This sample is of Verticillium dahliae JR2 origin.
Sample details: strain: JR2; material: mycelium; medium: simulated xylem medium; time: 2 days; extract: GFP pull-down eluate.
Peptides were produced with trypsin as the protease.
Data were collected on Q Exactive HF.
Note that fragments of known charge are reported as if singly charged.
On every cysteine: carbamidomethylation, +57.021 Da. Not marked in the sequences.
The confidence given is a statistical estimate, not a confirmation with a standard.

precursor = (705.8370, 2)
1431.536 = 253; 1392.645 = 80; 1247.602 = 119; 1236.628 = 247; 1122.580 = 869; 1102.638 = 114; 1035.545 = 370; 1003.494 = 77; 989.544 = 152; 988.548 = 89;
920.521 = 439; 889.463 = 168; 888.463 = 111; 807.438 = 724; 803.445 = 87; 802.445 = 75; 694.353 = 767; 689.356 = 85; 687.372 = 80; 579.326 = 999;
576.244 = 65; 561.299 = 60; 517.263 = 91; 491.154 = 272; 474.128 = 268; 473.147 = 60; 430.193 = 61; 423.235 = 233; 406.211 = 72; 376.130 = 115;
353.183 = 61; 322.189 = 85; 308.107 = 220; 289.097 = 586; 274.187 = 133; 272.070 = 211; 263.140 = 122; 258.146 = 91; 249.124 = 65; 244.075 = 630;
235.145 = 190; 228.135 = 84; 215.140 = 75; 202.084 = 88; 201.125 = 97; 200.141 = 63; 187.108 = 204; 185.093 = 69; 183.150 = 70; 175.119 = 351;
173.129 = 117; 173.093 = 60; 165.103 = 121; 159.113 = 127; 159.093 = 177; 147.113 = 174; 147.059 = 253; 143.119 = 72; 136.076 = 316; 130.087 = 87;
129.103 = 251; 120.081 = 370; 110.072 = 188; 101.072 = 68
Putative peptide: [Carbamyl]-MNSDLLDGVTFR
Confidence in the match: 55%
Observed mass: 1409.659 Da
Peak assignments: {"F immonium": 120.081, "a1": 147.059, "internal-VT-CO": 173.129, "y1": 175.119, "internal-VT": 201.125, "internal-NS": 202.084, "internal-TF": 249.124, "internal-GVT": 258.146, "b2-NH3": 272.070, "b2": 289.097, "y2": 322.189, "b3": 376.130, "y3-NH3": 406.211, "y3": 423.235, "internal-NSDL": 430.193, "b4-H2O": 473.147, "b4-NH3": 474.128, "b4": 491.154, "y5": 579.326, "y6": 694.353, "y7": 807.438, "y8": 920.521, "y9": 1035.545, "y10": 1122.580, "y11": 1236.628}